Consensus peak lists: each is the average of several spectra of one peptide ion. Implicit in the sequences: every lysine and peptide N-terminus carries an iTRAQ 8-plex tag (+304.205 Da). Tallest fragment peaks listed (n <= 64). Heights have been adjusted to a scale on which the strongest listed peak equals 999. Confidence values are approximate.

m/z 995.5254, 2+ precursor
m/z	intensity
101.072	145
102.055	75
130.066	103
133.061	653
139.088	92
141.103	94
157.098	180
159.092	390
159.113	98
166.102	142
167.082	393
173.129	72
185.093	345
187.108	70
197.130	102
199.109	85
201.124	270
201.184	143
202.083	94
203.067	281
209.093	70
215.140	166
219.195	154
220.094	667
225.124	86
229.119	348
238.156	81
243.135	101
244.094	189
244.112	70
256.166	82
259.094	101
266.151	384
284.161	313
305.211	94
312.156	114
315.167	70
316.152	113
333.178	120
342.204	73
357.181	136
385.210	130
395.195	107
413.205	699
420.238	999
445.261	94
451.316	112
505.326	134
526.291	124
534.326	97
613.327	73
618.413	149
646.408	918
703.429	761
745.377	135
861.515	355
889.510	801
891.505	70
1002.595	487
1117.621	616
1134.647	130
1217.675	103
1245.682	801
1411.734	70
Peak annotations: 101.072 -> imm. Q; 102.055 -> imm. E; 133.061 -> y1; 157.098 -> internal PS-CO; 159.092 -> imm. W; 159.113 -> internal SV-CO; 167.082 -> internal PS-H2O; 173.129 -> internal LS-CO; 185.093 -> internal PS; 187.108 -> internal SV; 201.124 -> internal LS; 202.083 -> y2-H2O; 203.067 -> y2-NH3; 215.140 -> internal EL-CO; 220.094 -> y2; 225.124 -> internal EL-H2O; 229.119 -> internal ID; 243.135 -> internal EL; 244.094 -> internal DQ; 244.112 -> internal GW; 266.151 -> internal PSV-H2O; 284.161 -> internal PSV; 305.211 -> tag ion; 315.167 -> y3-H2O; 316.152 -> y3-NH3; 333.178 -> y3; 342.204 -> internal VEL; 357.181 -> internal IDQ; 413.205 -> internal PSVE; 420.238 -> b1; 505.326 -> a2; 526.291 -> internal PSVEL; 613.327 -> internal PSVELS; 618.413 -> a3; 646.408 -> b3; 703.429 -> b4; 745.377 -> y7; 861.515 -> a5; 889.510 -> b5; 1002.595 -> b6; 1117.621 -> b7; 1217.675 -> a8; 1245.682 -> b8
Best candidate: DLIGWIDQPSVELSN
Posterior probability: 99%
Other contenders: n/a
Modifications: only the fixed ones
Elemental formula: C82[13C]7H140N21[15N]O29
Monoisotopic mass: 1989.0362 Da
From protein: Bifunctional aldehyde-alcohol dehydrogenase AdhE (adhE, P0A9Q7)
Location: 165-179
Order taken from the database: P9-E12

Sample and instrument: Material from Escherichia coli was analysed. Dissociation method: HCD.